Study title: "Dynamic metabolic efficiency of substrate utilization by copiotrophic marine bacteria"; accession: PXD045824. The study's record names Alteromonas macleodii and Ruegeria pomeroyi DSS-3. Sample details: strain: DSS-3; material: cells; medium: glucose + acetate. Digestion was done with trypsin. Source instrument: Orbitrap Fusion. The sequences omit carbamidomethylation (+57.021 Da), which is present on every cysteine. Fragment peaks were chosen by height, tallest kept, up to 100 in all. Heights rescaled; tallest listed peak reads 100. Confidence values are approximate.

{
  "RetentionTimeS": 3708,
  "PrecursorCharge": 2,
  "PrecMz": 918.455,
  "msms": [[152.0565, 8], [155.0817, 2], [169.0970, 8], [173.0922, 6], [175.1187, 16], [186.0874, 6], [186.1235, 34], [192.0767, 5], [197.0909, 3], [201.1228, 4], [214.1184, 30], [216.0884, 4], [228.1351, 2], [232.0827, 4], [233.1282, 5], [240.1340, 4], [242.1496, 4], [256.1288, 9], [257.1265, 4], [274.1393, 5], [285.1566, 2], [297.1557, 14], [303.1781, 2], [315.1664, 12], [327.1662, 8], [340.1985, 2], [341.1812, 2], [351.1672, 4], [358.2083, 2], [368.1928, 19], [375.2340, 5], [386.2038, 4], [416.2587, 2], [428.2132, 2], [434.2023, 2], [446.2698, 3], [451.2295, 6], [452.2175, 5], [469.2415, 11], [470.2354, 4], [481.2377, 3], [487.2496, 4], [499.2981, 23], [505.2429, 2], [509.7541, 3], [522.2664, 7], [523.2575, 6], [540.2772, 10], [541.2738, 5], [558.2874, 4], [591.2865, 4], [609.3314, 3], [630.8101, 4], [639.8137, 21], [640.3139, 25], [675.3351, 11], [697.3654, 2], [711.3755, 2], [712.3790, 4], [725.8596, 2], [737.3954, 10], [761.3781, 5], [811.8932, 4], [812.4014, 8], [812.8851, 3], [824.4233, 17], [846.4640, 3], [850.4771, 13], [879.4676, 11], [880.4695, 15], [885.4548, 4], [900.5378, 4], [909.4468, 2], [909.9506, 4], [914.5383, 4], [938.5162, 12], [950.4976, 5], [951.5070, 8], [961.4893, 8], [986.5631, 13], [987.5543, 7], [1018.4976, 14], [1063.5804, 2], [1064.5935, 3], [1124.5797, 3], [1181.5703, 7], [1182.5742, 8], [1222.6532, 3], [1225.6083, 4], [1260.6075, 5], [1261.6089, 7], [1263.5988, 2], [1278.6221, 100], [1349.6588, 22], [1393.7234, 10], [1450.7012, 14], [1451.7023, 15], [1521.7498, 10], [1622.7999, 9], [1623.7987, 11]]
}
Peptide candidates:
#1 NVTATAPYGHSGAYASLR - 99%
Modifications: none; Explained intensity: 67%; Backbone bonds with an ion: 14 of 17; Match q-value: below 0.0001; From protein: Methylamine utilization protein MauG, putative (SPO0858, Q5LV44); Protein positions: 321-338; Order taken from the database: N1-V2, G12-A13, S16-L17
Fragment matches: y1 at 175.1187, y3 at 375.2340, y4 at 446.2698, y5 at 609.3314, y7 at 737.3954, y8 at 824.4233, y9 at 961.4893, y9++ at 481.2377, y10 at 1018.4976, y10++ at 509.7541, y11 at 1181.5703, y11++ at 591.2865, y12 at 1278.6221, y12++ at 639.8137, y13 at 1349.6588, y13++ at 675.3351, y14 at 1450.7012, y14++ at 725.8596, y15 at 1521.7498, y15++ at 761.3781, y16 at 1622.7999, y16++ at 811.8932, b2 at 214.1184, b3 at 315.1664, b4 at 386.2038, b5 at 487.2496, b6 at 558.2874, y3-NH3 at 358.2083, y12-H2O at 1260.6075, y12-NH3 at 1261.6089, y12-H2O++ at 630.8101, b2-NH3 at 197.0909, b3-H2O at 297.1557, b4-H2O at 368.1928, b5-H2O at 469.2415, b6-H2O at 540.2772, a2 at 186.1235, p-H2O++ at 909.4468, p-NH3++ at 909.9506, int. TA-H2O at 155.0817, int. AP at 169.0970, int. TA at 173.0922, int. VT at 201.1228, int. TAT-H2O at 256.1288, int. TAT at 274.1393, int. ATAP at 341.1812, y12++ isotope at 640.3139, y11 isotope at 1182.5742, y14 isotope at 1451.7023, y16 isotope at 1623.7987